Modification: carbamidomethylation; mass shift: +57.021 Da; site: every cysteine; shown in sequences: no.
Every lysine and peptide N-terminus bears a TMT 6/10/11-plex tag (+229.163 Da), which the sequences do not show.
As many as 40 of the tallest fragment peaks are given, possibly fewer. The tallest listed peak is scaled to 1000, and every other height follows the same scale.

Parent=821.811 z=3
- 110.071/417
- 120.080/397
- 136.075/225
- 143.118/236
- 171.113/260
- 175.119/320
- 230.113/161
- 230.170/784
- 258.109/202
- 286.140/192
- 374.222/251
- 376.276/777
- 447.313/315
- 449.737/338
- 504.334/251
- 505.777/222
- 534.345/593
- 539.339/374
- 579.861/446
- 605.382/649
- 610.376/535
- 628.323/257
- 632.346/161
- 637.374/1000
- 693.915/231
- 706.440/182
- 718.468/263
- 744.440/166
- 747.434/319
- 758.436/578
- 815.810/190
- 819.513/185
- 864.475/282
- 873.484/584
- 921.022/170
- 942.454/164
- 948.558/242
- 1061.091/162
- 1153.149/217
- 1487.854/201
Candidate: LEKTIDDLEETLASAK
Assignment confidence: 0.99
Monoisotopic mass: 2462.4088 Da; Explained intensity: 56%; Backbone bonds with an ion: 11 of 15; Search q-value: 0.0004; Source protein: Tropomyosin 2 (TPM2, A0ABI7X2V9); Taxon: Felis catus; Observed mass: 2462.411 Da
Peak identities:
230.113	ASA internal
230.170	cleaved tag
376.276	y1
447.313	y2
534.345	y3
579.861	b6^2
605.382	y4
637.374	b7^2
693.915	b8^2
718.468	y5
758.436	b9^2
815.810	parent-18^3
819.513	y6
864.475	b11-18^2
873.484	b11^2
921.022	b12-18^2
948.558	y7
1061.091	y15^2

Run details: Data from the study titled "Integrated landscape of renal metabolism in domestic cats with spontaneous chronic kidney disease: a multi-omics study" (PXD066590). Sample source (organism): Felis catus. Recorded for this sample: material: kidney medulla. Digestion was done with trypsin. Mass spectrometer used: Orbitrap Fusion Lumos.